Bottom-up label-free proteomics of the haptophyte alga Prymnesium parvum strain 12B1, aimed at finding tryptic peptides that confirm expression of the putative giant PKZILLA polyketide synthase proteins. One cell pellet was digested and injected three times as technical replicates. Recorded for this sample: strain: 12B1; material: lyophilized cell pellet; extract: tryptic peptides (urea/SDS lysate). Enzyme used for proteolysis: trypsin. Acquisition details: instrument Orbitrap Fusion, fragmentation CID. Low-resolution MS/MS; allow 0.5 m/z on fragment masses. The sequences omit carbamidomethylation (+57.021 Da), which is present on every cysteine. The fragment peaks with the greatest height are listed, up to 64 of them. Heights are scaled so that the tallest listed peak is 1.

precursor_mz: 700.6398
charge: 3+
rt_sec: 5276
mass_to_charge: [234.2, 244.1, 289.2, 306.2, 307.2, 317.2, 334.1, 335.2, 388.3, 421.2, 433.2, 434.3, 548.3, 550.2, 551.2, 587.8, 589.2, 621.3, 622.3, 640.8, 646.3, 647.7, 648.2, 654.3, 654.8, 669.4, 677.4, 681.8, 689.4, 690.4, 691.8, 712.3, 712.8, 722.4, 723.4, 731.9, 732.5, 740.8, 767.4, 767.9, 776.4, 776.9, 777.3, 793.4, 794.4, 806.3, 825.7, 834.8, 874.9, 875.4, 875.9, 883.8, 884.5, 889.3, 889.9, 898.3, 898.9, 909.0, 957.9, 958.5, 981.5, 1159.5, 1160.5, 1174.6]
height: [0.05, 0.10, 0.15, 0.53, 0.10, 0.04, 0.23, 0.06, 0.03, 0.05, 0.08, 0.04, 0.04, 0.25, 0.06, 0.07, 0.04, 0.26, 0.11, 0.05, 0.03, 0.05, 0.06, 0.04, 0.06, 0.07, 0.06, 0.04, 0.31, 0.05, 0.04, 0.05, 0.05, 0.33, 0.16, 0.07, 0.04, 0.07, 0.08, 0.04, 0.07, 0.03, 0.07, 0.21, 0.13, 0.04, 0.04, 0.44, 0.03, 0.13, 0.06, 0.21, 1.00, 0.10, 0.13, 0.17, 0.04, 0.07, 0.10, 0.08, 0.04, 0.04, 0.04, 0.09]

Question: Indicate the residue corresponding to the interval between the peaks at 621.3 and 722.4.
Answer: The spacing of 101.1 matches threonine (T), whose residue mass is 101.0.

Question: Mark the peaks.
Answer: y2 +MR 306.2, y3 +D 421.2, y4 +E 550.2, y5 +A 621.3, y6 +T 722.4, y7 +A 793.4, y9 +GM 981.5, y13²⁺ 712.3, y14²⁺ +E 776.9, y15²⁺ +D 834.8, y16²⁺ +V 883.8, y17²⁺ +F 957.9, b2 +WF 334.1, b3 +V 433.2, b4 +D 548.3, b5 +E 677.4, b6 +E 806.3, b11²⁺ 654.3, b16²⁺ 898.3, y2-NH3 289.2, b10-NH3 1159.5, y16-NH3²⁺ or y16-H2O²⁺ 875.4, b16-H2O²⁺ or b16-NH3²⁺ 889.3, y4 isotope 551.2, y5 isotope 622.3, y6 isotope 723.4, y7 isotope 794.4

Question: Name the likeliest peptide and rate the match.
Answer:
  WFVDEEANKGMATAEDMR, near certain, 99%

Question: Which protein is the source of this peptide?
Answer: Calreticulin (AB1Y20_008697, A0AB34IS83), residues 52 to 69.

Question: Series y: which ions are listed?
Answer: y2, y3, y4, y5, y6, y7, y9, y13, y14, y15, y16 and y17.

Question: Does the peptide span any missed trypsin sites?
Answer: Count: 1. Location: after K9.

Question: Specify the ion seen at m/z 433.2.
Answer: The ion observed at m/z 433.2 is b3. It represents the first 3 residues (WFV), charge 1+.